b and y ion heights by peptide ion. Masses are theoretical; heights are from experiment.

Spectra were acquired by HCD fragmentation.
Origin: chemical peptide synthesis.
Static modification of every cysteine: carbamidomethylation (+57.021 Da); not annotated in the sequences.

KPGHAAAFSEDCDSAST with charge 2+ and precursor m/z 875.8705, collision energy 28
(120.066, 0.041) y1+;
(207.098, 0.207) y2+;
(226.155, 0.157) b2+;
(278.135, 0.018) y3+;
(283.176, 0.016) b3+;
(365.167, 0.038) y4+;
(420.235, 0.115) b4+;
(480.194, 0.020) y5+;
(491.272, 0.115) b5+;
(498.749, 0.023) b10++;
(556.262, 0.157) b11++;
(562.310, 0.180) b6+;
(633.347, 0.263) b7+;
(636.277, 0.182) b12++;
(640.224, 0.054) y6+;
(693.791, 0.709) b13++;
(737.307, 1.000) b14++;
(772.825, 0.957) b15++;
(780.415, 0.364) b8+;
(816.341, 0.671) b16++;
(971.326, 0.033) y9+;
(996.490, 0.195) b10+;
(1111.517, 0.224) b11+;
(1118.394, 0.021) y10+;
(1189.431, 0.011) y11+;
(1271.547, 0.071) b12+;
(1386.574, 0.079) b13+;
(1473.606, 0.029) b14+;
(1544.643, 0.022) b15+

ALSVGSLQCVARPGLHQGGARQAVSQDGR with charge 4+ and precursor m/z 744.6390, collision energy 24
(185.128, 0.225) b2+;
(232.140, 0.098) y2+;
(272.160, 0.109) b3+;
(428.250, 0.029) b5+;
(578.631, 0.023) y17+++;
(687.367, 0.038) y20+++;
(698.872, 0.482) b14++;
(733.864, 0.039) y14++;
(740.710, 0.092) y21+++;
(783.396, 0.191) y22+++;
(821.091, 0.089) y23+++;
(850.102, 0.186) y24+++;
(867.443, 0.044) y17++;
(869.109, 1.000) y25+++;
(887.973, 0.052) b17++;
(902.132, 0.208) y26+++;
(915.472, 0.035) b27+++;
(916.456, 0.034) b9+;
(931.142, 0.969) y27+++;
(944.994, 0.060) b19++;
(945.494, 0.034) y18++

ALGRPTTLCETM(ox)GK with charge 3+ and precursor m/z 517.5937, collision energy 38
(147.113, 0.319) y1+;
(185.128, 0.334) b2+;
(204.134, 0.784) y2+;
(242.150, 0.020) b3+;
(349.203, 0.056) b7++;
(351.170, 0.466) y3+;
(371.149, 0.124) y6++;
(398.251, 0.376) b4+;
(405.745, 0.025) b8++;
(452.217, 0.689) y4+;
(577.265, 0.027) y10++;
(581.260, 0.479) y5+;
(596.352, 0.189) b6+;
(683.826, 0.544) y12++;
(697.399, 1.000) b7+;
(740.368, 0.081) y13++;
(741.291, 0.802) y6+;
(810.483, 0.356) b8+;
(854.375, 0.103) y7+;
(955.422, 0.032) y8+;
(970.514, 0.021) b9+;
(1153.523, 0.068) y10+

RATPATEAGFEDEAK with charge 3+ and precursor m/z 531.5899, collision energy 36
(147.113, 0.228) y1+;
(213.627, 0.029) b4++;
(218.150, 0.389) y2+;
(228.146, 0.067) b2+;
(299.669, 0.087) b6++;
(329.193, 0.833) b3+;
(347.193, 0.218) y3+;
(369.669, 0.062) y6++;
(462.219, 0.446) y4+;
(497.283, 0.969) b5+;
(591.262, 0.545) y5+;
(598.331, 0.615) b6+;
(727.373, 0.980) b7+;
(738.330, 0.319) y6+;
(795.352, 1.000) y7+;
(798.410, 0.079) b8+;
(855.432, 0.214) b9+;
(866.389, 0.579) y8+;
(995.432, 0.092) y9+;
(1096.479, 0.024) y10+

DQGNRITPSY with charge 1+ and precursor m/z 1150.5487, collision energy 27
(244.093, 0.008) b2+;
(269.113, 0.005) y2+;
(301.114, 0.003) b3+;
(366.166, 0.027) y3+;
(415.157, 0.010) b4+;
(467.214, 0.042) y4+;
(571.258, 0.060) b5+;
(580.298, 0.003) y5+;
(684.342, 0.027) b6+;
(736.399, 0.012) y6+;
(785.390, 0.033) b7+;
(850.442, 0.005) y7+;
(907.463, 0.021) y8+;
(969.475, 0.028) b9+;
(1035.522, 1.000) y9+

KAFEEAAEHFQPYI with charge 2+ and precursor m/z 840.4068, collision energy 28
(132.102, 0.005) y1+;
(200.139, 0.053) b2+;
(295.165, 0.241) y2+;
(347.208, 0.039) b3+;
(392.218, 1.000) y3+;
(476.250, 0.041) b4+;
(507.238, 0.178) b9++;
(520.277, 0.056) y4+;
(580.772, 0.144) b10++;
(605.293, 0.044) b5+;
(644.801, 0.639) b11++;
(676.330, 0.041) b6+;
(693.328, 0.122) b12++;
(747.367, 0.059) b7+;
(774.859, 0.224) b13++;
(804.404, 0.045) y6+;
(876.410, 0.111) b8+;
(933.446, 0.022) y7+;
(1004.484, 0.027) y8+;
(1013.469, 0.131) b9+;
(1075.521, 0.032) y9+;
(1160.537, 0.179) b10+;
(1204.563, 0.027) y10+;
(1288.596, 0.480) b11+;
(1333.606, 0.019) y11+;
(1480.674, 0.013) y12+;
(1551.711, 0.006) y13+

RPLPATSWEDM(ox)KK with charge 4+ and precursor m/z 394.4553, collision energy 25
(147.113, 0.055) y1+;
(184.126, 0.006) b3++;
(211.625, 0.072) y3++;
(232.653, 0.092) b4++;
(254.161, 0.643) b2+;
(268.171, 0.008) b5++;
(269.139, 0.015) y4++;
(275.208, 0.018) y2+;
(313.813, 0.006) y7+++;
(318.695, 0.011) b6++;
(333.660, 0.008) y5++;
(347.495, 0.010) y8+++;
(362.211, 0.025) b7++;
(367.245, 1.000) b3+;
(403.525, 0.306) y10+++;
(422.243, 0.049) y3+;
(426.700, 0.112) y6++;
(441.220, 0.005) y11+++;
(470.216, 0.207) y7++;
(476.903, 0.005) b12+++;
(520.740, 0.301) y8++;
(535.335, 0.103) b5+;
(537.270, 0.074) y4+;
(556.258, 0.233) y9++;
(604.784, 0.234) y10++;
(636.383, 0.007) b6+;
(666.313, 0.124) y5+;
(723.415, 0.003) b7+;
(852.392, 0.080) y6+;
(939.424, 0.049) y7+;
(1040.472, 0.028) y8+;
(1111.509, 0.011) y9+

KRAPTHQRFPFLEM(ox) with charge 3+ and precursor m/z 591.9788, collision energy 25
(166.053, 0.622) y1+;
(295.096, 0.163) y2+;
(346.204, 0.106) b6++;
(408.180, 0.048) y3+;
(410.233, 0.051) b7++;
(488.283, 0.071) b8++;
(561.818, 0.118) b9++;
(652.301, 0.042) y5+;
(683.878, 0.341) b11++;
(740.420, 0.694) b12++;
(799.370, 0.026) y6+;
(804.942, 1.000) b13++;
(823.417, 0.036) y13++;
(1083.529, 0.030) y8+

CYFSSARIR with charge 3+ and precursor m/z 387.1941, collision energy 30
(175.119, 0.566) y1+;
(288.203, 0.109) y2+;
(301.690, 0.041) y5++;
(345.206, 0.439) y6++;
(418.741, 1.000) y7++;
(500.272, 0.412) y8++;
(602.373, 0.031) y5+;
(689.405, 0.077) y6+